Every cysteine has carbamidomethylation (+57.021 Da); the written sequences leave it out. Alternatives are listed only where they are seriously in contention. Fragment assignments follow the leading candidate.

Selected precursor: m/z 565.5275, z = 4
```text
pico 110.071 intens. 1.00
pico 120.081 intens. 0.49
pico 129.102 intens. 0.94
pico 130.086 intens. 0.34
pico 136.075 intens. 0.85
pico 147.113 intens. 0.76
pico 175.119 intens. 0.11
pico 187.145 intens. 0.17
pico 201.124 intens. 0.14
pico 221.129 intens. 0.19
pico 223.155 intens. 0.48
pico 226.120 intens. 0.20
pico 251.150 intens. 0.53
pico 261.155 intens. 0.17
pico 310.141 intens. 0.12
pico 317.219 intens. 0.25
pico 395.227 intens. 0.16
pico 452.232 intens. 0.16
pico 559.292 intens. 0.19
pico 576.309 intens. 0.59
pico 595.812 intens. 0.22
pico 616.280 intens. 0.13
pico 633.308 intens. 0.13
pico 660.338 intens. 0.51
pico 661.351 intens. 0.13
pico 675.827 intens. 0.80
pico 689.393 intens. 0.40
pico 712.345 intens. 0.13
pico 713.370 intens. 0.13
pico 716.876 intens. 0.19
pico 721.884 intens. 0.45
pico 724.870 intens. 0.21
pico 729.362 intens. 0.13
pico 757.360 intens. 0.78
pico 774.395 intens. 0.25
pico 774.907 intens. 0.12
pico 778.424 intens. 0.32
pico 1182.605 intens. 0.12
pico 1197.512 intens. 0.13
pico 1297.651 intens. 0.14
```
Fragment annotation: 147.113: y(1) +K; 317.219: y(3) +GL; 595.812: y(10)²⁺; 675.827: y(11)²⁺ +C; 757.360: y(12)²⁺ +Y; 129.102: y(1)-H2O; 130.086: y(1)-NH3; 120.081: b(2)-H2O²⁺; 616.280: b(5)-NH3; 729.362: b(6)-NH3; 136.075: Imm-Y
Leading candidate: QKFDNLYCCRESILDGLK
Chance of being right: 90%
Formula: C97H155N27O31S2
Monoisotopic mass: 2258.0824 Da
Intensity explained: 43%
Backbone bonds with an ion: 5 of 17
Neutral mass: 2258.081 Da

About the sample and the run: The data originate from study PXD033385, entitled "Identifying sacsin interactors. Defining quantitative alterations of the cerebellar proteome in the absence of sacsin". Organisms in this study: Homo sapiens and Mus musculus. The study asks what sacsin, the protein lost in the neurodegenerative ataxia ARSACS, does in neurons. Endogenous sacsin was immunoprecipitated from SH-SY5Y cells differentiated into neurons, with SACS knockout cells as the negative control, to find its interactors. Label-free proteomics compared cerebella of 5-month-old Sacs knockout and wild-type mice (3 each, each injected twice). Sample details: strain: C57BL/6; material: cerebellum; genotype: Sacs knockout; extract: whole tissue lysate (8 M urea); method: Orbitrap Exploris 480. Enzyme used for proteolysis: trypsin. Dissociation method: HCD.